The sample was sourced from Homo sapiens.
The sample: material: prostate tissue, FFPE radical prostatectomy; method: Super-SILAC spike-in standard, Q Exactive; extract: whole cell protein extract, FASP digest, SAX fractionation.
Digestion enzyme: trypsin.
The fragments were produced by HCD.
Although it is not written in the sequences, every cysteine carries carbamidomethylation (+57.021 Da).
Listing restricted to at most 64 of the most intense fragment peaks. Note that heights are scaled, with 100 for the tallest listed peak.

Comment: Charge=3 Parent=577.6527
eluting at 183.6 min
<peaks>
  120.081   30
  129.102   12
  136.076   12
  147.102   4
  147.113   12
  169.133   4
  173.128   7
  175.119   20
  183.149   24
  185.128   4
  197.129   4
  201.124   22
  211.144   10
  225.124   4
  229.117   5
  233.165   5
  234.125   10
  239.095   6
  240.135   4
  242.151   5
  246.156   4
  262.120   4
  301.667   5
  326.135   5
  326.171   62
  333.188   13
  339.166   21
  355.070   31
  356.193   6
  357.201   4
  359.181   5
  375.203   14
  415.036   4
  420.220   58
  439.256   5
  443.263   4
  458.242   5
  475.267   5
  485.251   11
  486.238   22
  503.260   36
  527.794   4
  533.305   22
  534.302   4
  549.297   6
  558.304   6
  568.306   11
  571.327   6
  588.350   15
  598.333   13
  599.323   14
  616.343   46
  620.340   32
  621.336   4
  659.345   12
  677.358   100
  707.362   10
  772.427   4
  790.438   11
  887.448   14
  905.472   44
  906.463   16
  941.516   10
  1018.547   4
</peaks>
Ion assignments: y7 677.358, internal PID 326.171, y4 420.220, b5 616.343, y9 905.472, b4 503.260, y6 620.340, immonium F 120.081, internal IP-CO 183.149, b4-NH3 486.238, y5 533.305, internal SL 201.124, b3-NH3 339.166, y1 175.119, a5 588.350, y9-H2O 887.448, internal LNF 375.203, b5-NH3 599.323, y3 333.188, b5-H2O 598.333, y7-H2O 659.345, b4-H2O 485.251, y8 790.438, internal NF-CO 234.125, b8 941.516, internal IP 211.144, internal SL-CO 173.128, b3 356.193, y11++ 558.304, y11-H2O++ 549.297, a4 475.267, internal IPID 439.256, b2 242.151, y6-H2O++ 301.667, internal ID 229.117, y2 246.156, y10 1018.547, b2-NH3 225.124, y8-H2O 772.427, internal NF 262.120
Candidates, best first:
1. QLNFIPIDLGSLSSAR, very high
Modifications: none; Theoretical neutral mass: 1729.9363 Da; Bond coverage: 14 of 15; Organism: Homo sapiens; Order taken from the database: Q1-L2